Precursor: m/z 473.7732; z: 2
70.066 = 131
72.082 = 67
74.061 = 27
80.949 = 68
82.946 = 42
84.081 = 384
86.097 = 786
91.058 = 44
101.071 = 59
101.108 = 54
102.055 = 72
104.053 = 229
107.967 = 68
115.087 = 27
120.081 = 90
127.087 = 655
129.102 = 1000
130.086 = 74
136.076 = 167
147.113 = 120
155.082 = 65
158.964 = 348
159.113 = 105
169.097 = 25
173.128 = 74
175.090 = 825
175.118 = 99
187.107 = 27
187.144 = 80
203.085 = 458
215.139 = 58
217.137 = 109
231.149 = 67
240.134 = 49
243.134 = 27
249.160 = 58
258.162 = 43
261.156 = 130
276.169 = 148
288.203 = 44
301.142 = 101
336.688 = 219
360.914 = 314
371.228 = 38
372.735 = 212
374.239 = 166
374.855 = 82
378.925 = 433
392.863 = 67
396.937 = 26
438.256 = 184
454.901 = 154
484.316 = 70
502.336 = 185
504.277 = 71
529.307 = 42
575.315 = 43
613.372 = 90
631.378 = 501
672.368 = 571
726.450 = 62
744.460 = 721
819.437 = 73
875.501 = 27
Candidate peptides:
  AMIEKLGGK (prob. 99%)
Monoisotopic mass: 945.5317 Da
Error: +0.1 ppm
Intensity explained: 57%
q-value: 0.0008
Protein match: Poly [ADP-ribose] polymerase 1 (PARP1, P09874)
Protein positions: 410-418
Species: Homo sapiens
Measured neutral mass: 945.532 Da
Residues whose order the peaks leave open: none
Assigned peaks:
129.102: y1-18
175.090: a2
86.097: imm L/I
744.460: y7
631.378: y6
203.085: b2
84.081: imm K-17
104.053: imm M
372.735: y7^2
502.336: y5
438.256: y8^2
374.239: y4
261.156: y3
147.113: y1
613.372: y6-18
130.086: y1-17
102.055: imm E
484.316: int. IEKL
726.450: y7-18
215.139: int. IE-28
101.108: imm K
371.228: int. IEK
243.134: int. IE
187.107: y2-17
875.501: y8

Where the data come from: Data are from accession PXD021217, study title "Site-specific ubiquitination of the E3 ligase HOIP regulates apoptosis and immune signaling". Taxonomy: Homo sapiens. Recorded for this sample: strain: HEK293T; material: cells; extract: GST-linear TUBE pulldown, in-gel tryptic digest. Proteins were proteolysed with trypsin. Instrument: Q Exactive; fragmentation: HCD.